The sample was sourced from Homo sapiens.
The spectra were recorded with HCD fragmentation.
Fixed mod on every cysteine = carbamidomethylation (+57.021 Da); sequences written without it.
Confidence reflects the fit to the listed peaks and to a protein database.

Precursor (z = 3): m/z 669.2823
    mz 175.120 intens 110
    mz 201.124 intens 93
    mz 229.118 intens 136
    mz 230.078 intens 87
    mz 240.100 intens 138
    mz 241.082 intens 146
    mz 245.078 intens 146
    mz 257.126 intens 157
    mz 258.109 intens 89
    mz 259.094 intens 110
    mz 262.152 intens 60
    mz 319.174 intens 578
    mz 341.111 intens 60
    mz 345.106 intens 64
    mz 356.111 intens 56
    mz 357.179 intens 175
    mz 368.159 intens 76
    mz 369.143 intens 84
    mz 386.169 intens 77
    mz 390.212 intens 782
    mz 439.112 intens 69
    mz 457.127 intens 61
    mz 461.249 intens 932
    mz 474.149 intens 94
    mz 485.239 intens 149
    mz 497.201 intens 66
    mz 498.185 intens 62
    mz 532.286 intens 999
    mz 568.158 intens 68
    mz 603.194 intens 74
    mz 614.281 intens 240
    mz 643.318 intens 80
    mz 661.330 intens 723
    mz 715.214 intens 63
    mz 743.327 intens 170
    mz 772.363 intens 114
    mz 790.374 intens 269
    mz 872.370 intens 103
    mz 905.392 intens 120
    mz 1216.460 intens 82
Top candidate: VEQQEEEDNDEEAAAGSR
Assignment confidence: secure, 99%
Calculated monoisotopic mass: 2004.8145 Da; Error: +5.3 ppm; Intensity explained: 91%; Precursor neutral mass: 2004.825 Da
Ions assigned: [(532.286, "y6"), (461.249, "y5"), (390.212, "y4"), (661.330, "y7"), (319.174, "y3"), (790.374, "y8"), (614.281, "b5"), (357.179, "b3"), (743.327, "b6"), (257.126, "QQ internal"), (485.239, "b4"), (241.082, "EE-H2O internal"), (245.078, "ED internal"), (240.100, "EQ-H2O internal"), (229.118, "b2"), (905.392, "y9"), (772.363, "y8-H2O"), (175.120, "y1"), (259.094, "EE internal"), (872.370, "b7"), (474.149, "EDND internal"), (201.124, "a2"), (258.109, "EQ internal"), (230.078, "DN internal"), (1216.460, "b10"), (643.318, "y7-H2O"), (386.169, "EQQ internal"), (368.159, "EQQ-H2O internal"), (345.106, "DND internal"), (262.152, "y2")]